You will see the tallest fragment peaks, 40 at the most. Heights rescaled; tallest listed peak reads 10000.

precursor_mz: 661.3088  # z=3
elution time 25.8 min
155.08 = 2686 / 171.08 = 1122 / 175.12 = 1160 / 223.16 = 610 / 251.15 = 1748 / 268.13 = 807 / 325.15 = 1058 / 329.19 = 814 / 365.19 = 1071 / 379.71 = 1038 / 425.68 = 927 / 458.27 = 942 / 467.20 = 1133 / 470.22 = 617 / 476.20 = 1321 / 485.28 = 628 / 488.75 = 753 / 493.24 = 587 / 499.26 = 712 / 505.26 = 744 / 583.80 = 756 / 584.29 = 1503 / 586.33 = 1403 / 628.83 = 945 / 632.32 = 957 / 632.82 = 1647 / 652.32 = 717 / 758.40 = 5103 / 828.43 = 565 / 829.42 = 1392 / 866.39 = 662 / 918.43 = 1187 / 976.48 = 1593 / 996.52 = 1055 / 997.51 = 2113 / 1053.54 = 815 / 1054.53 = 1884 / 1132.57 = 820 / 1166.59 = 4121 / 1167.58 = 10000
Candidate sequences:
* LHDAM[+15.9949]HETLC[+57.0215]PGVTDAAK | strong
Formula: C82H132N24O29S2
Theoretical neutral mass: 1980.9033 Da
Matched intensity: 27%
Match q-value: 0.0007
Species: Homo sapiens
Observed mass: 1980.905 Da
Peptide ends: one end was not made by the enzyme
Peak labels: y5 505.26; y8 758.40; y8²⁺ 379.71; y9 918.43; y11 1132.57; y16²⁺ 866.39; b2 251.15; b7²⁺ 425.68; b8²⁺ 476.20; b8-H2O²⁺ 467.20; a2 223.16; PGVTD internal 470.22

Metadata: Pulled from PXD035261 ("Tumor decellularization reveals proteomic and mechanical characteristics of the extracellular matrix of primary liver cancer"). Taxon: Homo sapiens. Proteolysis: trypsin. Tandem mass spectra were obtained on Orbitrap Fusion Lumos by means of HCD fragmentation.